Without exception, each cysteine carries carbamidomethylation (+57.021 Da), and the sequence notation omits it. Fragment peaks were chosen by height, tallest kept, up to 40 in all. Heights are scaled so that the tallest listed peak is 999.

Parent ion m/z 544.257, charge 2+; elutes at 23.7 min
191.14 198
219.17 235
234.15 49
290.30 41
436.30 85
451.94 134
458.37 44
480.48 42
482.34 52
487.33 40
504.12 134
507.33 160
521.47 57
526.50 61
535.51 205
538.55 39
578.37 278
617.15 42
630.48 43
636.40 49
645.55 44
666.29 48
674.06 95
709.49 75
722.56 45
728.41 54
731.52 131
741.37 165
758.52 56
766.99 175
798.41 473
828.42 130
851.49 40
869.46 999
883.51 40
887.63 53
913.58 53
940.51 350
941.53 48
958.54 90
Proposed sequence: FAAGYAASDSK (99%)
Modifications: none; Elemental formula: C48H70N12O17; Explained intensity: 65%; Cleavages seen: 8 of 10; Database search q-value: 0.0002
Interpreted peaks: a2 at 191.14; b2 at 219.17; y2 at 234.15; b3 at 290.30; y4 at 436.30; a5 at 482.34; y5 at 507.33; parent-H2O 2+ at 535.51; y6 at 578.37; y7 at 741.37; y8 at 798.41; y9-H2O at 851.49; y9 at 869.46; y10 at 940.51

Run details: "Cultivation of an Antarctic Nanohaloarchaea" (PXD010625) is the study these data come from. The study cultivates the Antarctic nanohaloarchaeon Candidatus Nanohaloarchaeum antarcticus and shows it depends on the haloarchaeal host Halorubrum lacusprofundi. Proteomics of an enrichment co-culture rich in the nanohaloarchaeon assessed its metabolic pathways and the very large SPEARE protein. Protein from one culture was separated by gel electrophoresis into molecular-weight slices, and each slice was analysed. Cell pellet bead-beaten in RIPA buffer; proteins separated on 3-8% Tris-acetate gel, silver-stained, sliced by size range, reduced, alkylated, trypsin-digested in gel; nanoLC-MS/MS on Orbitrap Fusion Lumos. Experimental condition: run type: fraction series; organism: Candidatus Nanohaloarchaeum antarcticus with Halorubrum lacusprofundi (enrichment co-culture); material: cells (whole cell protein extract); extract: SDS-PAGE gel slice, in-gel trypsin digest; fraction: gel slice 52-95 kDa. Enzymatic digestion was performed using trypsin. Spectrometer: Orbitrap Fusion Lumos. Low-resolution MS/MS; allow 0.5 m/z on fragment masses.